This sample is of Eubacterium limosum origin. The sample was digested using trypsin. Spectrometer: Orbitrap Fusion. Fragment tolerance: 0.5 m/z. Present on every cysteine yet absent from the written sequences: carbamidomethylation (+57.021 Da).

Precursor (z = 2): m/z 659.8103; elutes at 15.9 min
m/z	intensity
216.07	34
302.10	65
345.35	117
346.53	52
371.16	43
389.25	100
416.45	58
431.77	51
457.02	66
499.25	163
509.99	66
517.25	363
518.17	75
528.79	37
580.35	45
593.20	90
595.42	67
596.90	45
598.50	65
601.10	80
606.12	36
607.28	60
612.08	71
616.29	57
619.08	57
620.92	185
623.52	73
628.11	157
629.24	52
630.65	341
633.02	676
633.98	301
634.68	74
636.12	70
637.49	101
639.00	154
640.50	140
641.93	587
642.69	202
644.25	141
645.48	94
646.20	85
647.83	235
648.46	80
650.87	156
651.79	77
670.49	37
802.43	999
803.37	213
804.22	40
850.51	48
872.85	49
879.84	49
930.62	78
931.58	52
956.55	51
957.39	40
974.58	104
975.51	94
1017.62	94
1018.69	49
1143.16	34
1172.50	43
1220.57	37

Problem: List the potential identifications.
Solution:
#1 DGESQPTSTAPTK: high, 99%

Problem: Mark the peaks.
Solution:
y3 +PTK 345.35
y4 +A 416.45
y9 930.62
y10 +S 1017.62
b3 +DGE 302.10
b4 +S 389.25
b5 +Q 517.25
b10 974.58
b12 +PT 1172.50
b4-H2O 371.16
b5-H2O 499.25
b10-H2O 956.55
y8 or b8 802.43
p-H2O²⁺ 650.87
b5 M+1 518.17
y9 M+1 931.58
y10 M+1 1018.69

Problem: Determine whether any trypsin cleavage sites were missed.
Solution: It has none.

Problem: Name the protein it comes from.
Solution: YDG domain-containing protein (B2M23_07790, A0AAC9QTK2), residues 1187 to 1199.

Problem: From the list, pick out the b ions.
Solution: b3, b4, b5, b10 and b12.

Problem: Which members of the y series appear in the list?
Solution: y3, y4, y9 and y10.